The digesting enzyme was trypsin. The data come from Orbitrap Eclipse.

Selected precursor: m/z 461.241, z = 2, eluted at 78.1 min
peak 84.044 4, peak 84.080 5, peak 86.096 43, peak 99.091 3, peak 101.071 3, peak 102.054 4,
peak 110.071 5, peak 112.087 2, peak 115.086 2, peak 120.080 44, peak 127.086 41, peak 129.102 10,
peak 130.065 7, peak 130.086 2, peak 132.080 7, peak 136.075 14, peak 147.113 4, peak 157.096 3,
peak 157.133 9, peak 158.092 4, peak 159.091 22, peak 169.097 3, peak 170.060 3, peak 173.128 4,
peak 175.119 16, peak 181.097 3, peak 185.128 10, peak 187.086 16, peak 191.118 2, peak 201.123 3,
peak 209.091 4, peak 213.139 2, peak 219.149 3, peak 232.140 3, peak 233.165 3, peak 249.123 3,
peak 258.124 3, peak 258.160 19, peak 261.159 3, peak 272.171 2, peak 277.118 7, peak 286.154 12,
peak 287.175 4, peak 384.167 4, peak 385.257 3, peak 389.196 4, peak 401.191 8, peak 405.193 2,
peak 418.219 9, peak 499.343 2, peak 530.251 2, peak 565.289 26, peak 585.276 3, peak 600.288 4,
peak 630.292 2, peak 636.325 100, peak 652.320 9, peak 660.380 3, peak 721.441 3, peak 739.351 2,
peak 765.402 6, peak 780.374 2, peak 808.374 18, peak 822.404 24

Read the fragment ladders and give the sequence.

The 2+ precursor ion, m/z 461.241, has neutral mass 920.467 Da.

The y ladder begins at 19.018 (water plus a proton) and is read from the C-terminus:
y1 175.119: +156.101 = R
y2 232.140: +57.021 = G
y3 418.219: +186.079 = W
y4 565.289: +147.070 = F
y5 636.325: +71.036 = A
y6 822.404: +186.079 = W
MH+ - last y ion: 99.07 = V

The peptide that matches is VWAFWGR, with a calculated mass of 920.466 Da.

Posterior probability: 0.99
Peak labels:
mz,ion
636.325,y5
120.080,imm F
565.289,y4
822.404,y6
159.091,imm W
258.160,a2
175.119,y1
286.154,b2
418.219,y3
401.191,y3-NH3
158.092,y1-NH3
232.140,y2
258.124,internal WA
112.087,imm R-NH3
405.193,internal WAF